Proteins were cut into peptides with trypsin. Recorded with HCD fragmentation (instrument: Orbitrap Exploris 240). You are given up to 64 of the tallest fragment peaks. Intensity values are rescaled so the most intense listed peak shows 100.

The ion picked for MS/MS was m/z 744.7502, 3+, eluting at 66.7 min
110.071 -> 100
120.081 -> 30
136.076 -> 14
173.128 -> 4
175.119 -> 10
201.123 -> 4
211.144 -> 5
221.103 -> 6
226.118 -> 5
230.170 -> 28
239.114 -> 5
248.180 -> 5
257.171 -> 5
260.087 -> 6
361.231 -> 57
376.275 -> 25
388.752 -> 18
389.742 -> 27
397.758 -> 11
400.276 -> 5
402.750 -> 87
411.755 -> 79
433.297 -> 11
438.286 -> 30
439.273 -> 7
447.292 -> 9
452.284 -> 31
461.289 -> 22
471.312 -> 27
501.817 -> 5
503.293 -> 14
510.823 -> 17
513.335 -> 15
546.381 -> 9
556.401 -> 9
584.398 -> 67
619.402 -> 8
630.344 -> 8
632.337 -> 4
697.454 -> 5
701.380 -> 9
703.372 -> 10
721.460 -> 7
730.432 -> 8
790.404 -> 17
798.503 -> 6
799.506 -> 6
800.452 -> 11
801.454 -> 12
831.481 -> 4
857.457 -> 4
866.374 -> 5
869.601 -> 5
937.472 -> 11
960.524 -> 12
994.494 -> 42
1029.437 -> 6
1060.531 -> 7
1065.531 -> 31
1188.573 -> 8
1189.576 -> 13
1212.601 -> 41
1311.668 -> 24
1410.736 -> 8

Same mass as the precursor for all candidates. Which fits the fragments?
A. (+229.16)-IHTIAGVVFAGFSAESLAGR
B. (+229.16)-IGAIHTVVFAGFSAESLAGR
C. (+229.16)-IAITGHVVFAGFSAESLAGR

B
The b and y ions that match come to 14 for A, 19 for B and 14 for C.

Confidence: 0.99
Annotation: 175.119 y1 +R, 503.293 y5, 632.337 y6 +E, 703.372 y7 +A, 790.404 y8 +S, 937.472 y9 +F, 994.494 y10 +G, 1065.531 y11 +A, 1212.601 y12 +F, 1311.668 y13 +V, 1410.736 y14 +V, 400.276 b2 +(+229.16)-IG, 471.312 b3 +A, 584.398 b4 +I, 721.460 b5 +H, 361.231 b5²⁺, 411.755 b6²⁺ +T, 461.289 b7²⁺ +V, 510.823 b8²⁺ +V, 402.750 b6-H2O²⁺, 452.284 b7-H2O²⁺, 501.817 b8-H2O²⁺, 556.401 a4, 173.128 internal TV-CO, 201.123 internal TV, 221.103 internal HT-H2O, 239.114 internal HT, 110.071 Imm-H, 120.081 Imm-F, 230.170 intact tag